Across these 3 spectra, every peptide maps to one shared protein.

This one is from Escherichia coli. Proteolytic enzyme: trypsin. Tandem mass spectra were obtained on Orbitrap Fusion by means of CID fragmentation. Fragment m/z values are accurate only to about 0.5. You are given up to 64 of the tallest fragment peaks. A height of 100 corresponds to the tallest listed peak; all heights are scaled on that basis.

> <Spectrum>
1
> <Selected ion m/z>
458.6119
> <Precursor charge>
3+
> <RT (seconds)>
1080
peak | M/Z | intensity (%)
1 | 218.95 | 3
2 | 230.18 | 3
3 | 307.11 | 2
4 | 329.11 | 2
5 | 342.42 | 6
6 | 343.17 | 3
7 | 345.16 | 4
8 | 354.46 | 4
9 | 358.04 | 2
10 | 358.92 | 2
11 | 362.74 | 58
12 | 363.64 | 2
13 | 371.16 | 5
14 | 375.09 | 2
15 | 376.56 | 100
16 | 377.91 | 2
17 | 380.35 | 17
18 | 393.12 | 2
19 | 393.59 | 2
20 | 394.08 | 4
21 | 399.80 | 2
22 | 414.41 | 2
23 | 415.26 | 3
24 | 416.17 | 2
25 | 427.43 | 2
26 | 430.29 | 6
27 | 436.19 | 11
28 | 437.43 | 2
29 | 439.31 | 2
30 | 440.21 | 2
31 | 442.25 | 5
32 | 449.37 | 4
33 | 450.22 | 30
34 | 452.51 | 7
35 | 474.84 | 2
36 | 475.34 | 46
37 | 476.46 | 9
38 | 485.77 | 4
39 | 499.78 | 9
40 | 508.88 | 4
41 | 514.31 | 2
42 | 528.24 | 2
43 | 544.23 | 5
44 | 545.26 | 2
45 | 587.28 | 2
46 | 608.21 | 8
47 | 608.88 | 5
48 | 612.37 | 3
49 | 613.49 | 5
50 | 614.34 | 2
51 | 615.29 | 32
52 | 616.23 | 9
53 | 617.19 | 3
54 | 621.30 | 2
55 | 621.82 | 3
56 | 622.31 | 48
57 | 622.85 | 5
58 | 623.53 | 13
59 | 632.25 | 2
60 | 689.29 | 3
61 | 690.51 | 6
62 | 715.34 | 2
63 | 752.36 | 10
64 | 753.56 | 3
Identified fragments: 475.34 is y2 +VK[+229.1629], 622.31 is y3 +F, 380.35 is y4++ +H, 544.23 is b2 +[+229.1629]-WQ, 615.29 is b3 +A, 752.36 is b4 +H, 376.56 is b4++, 450.22 is b5++ +F, 499.78 is b6++ +V, 587.28 is a3, 476.46 is y2 M+1, 545.26 is b2 M+1, 616.23 is b3 M+1, 753.56 is b4 M+1
Likeliest peptide: [+229.1629]-WQAHFVK[+229.1629], 99%

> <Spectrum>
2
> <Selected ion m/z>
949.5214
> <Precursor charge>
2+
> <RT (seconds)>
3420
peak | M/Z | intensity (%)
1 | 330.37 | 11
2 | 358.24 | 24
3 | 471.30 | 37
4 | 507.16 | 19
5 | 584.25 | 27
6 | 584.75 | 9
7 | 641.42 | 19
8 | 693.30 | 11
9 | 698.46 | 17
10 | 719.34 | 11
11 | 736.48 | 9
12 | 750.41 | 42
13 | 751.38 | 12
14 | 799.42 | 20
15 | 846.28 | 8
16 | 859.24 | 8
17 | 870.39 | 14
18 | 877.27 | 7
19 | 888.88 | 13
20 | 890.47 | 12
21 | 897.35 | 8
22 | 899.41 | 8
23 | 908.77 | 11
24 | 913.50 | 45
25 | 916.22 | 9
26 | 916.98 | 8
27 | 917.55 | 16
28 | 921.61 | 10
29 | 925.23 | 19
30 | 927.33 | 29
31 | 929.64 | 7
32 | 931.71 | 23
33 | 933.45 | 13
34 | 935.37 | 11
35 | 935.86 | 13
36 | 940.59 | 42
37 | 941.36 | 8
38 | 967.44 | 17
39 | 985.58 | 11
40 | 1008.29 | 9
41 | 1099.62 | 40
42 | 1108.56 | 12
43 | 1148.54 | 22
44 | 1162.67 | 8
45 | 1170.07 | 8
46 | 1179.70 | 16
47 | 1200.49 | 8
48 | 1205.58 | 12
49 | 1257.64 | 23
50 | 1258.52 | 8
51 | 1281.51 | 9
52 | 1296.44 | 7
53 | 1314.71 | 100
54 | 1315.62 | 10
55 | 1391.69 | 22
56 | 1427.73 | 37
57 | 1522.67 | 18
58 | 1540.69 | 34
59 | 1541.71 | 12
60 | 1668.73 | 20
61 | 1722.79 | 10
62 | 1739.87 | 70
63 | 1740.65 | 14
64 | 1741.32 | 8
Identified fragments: 693.30 is y4, 750.41 is y5 +G, 913.50 is y6 +Y, 1099.62 is y7 +W, 1200.49 is y8 +T, 1257.64 is y9 +G, 1314.71 is y10 +G, 1427.73 is y11 +I, 1540.69 is y12 +L, 358.24 is b1 +[+229.1629]-Q, 471.30 is b2 +L, 641.42 is b4 +IG, 698.46 is b5 +G, 799.42 is b6 +T, 985.58 is b7 +W, 1148.54 is b8 +Y, 1205.58 is b9 +G, 1391.69 is b11 +GE, 1522.67 is b12 +M, 330.37 is a1, 940.59 is precursor-H2O++, 751.38 is y5 M+1, 1258.52 is y9 M+1, 1315.62 is y10 M+1, 1541.71 is y12 M+1
Likeliest peptide: [+229.1629]-QLIGGTWYGGEMK[+229.1629], 99%

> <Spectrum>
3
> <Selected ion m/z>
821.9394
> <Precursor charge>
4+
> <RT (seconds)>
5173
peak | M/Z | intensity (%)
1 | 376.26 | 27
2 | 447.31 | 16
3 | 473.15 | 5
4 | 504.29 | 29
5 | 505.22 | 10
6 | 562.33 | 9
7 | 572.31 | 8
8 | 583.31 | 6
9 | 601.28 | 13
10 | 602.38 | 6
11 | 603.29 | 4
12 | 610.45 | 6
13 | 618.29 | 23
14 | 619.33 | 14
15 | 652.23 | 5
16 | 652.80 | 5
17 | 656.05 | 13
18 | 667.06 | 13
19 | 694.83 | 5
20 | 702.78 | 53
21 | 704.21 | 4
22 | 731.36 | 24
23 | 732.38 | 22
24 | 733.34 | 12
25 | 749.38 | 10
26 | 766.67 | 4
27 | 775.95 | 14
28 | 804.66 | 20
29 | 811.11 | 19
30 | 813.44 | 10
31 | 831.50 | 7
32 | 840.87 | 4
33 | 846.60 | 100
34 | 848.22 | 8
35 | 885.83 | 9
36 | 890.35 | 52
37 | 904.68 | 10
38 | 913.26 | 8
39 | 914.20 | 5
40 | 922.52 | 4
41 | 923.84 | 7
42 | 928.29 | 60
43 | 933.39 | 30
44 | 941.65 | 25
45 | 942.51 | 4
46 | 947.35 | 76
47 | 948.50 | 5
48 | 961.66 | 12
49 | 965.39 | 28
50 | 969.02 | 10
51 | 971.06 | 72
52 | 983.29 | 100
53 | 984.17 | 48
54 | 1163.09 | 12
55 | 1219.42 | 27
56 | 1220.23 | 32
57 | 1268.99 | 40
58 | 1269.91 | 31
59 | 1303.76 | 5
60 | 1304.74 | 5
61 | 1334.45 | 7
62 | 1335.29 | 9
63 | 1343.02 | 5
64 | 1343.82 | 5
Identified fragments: 376.26 is y1 +K[+229.1629], 447.31 is y2 +A, 504.29 is y3 +G, 618.29 is y4 +N, 749.38 is y5 +M, 961.66 is y7 +IV, 913.26 is y12++, 941.65 is y13++ +G, 1220.23 is y18++, 610.45 is b10++, 667.06 is b11++ +L, 702.78 is b12++ +A, 804.66 is b14++ +GF, 983.29 is b15++ +K[+229.1629], 656.05 is b15+++, 1268.99 is b20++, 1334.45 is b21++ +M, 601.28 is y4-NH3, 831.50 is y6-NH3, 933.39 is a8, 846.60 is b7 or b20+++, 1219.42 is b10 or b19++, 505.22 is y3 M+1, 602.38 is y4-NH3 M+1
Likeliest peptide: NMFIRPSDEELAGFK[+229.1629]PDFIVMNGAK[+229.1629], 99%

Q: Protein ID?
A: Phosphoenolpyruvate carboxykinase (ATP) (pckA, Q8X733).

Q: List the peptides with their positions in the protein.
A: WQAHFVK (143-149), NMFIRPSDEELAGFKPDFIVMNGAK (150-174), QLIGGTWYGGEMK (200-212).

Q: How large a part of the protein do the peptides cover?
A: 45 of 540 residues (8%).